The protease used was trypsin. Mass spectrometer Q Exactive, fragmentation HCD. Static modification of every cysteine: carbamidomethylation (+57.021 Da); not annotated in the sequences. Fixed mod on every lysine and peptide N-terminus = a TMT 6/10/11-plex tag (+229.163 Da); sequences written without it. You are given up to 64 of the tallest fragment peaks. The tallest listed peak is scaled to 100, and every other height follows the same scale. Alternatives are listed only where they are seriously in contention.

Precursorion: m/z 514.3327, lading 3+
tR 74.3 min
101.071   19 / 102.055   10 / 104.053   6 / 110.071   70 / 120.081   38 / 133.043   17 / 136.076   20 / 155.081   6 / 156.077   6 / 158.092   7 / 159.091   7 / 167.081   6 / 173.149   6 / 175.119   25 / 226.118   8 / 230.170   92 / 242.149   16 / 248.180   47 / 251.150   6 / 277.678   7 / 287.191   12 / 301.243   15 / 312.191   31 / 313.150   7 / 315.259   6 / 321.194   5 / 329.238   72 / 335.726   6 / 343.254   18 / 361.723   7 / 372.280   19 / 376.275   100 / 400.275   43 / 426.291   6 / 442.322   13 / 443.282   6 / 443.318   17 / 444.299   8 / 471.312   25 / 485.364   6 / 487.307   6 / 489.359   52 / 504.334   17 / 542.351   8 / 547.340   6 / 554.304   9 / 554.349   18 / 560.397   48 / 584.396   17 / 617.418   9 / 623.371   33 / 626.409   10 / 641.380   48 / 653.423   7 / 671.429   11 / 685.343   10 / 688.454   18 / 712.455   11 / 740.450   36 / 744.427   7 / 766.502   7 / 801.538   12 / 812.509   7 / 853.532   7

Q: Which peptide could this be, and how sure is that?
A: VPQSVLQALK, very strong

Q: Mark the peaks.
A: 376.275 y1; 489.359 y2; 560.397 y3; 688.454 y4; 801.538 y5; 329.238 b1; 426.291 b2; 554.349 b3; 641.380 b4; 740.450 b5; 853.532 b6; 671.429 y4-NH3; 623.371 b4-H2O; 301.243 a1; 712.455 a5; 313.150 internal PQS; 101.071 imm. Q; 230.170 cleaved tag
Another precursor seems to contribute: LGALCLMLEHR/3 at m/z 514.62, with 175.119 y1; 400.275 b2; 471.312 b3; 554.304 y4; 584.396 b4; 685.343 y5; 744.427 b5